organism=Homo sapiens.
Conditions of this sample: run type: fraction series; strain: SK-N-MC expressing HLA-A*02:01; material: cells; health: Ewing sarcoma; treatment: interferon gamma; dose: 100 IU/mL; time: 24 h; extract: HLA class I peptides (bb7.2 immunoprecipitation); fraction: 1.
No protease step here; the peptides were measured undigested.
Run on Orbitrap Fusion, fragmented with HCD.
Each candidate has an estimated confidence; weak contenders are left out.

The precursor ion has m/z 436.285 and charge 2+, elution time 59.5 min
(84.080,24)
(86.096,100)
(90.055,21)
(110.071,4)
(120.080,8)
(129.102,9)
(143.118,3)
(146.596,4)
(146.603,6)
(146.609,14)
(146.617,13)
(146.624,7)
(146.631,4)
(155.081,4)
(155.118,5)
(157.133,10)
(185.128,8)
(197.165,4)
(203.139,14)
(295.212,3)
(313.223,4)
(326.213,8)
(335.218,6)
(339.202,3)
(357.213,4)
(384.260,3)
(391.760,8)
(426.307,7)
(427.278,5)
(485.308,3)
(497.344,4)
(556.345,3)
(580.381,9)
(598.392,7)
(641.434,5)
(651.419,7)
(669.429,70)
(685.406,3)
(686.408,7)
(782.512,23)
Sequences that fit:
1) KLAIATALA, 0.99
Modifications: none
Calculated monoisotopic mass: 870.5539 Da
Explained intensity: 74%
Bond coverage: 6 of 8
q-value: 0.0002
Neutral mass: 870.555 Da
Order not shown by the fragments: K1-A3
Identified fragments:
ion	m/z
y1 +A	90.055
y2 +L	203.139
b3 +KLA	313.223
b4 +I	426.307
b5 +A	497.344
b6 +T	598.392
b7 +A	669.429
b7++	335.218
b8 +L	782.512
b8++	391.760
y2-H2O	185.128
y4-H2O	357.213
b3-H2O	295.212
b6-H2O	580.381
b7-H2O	651.419
b7-H2O++	326.213
a7	641.434
p-H2O++	427.278
imm. K-NH3	84.080
imm. L/I	86.096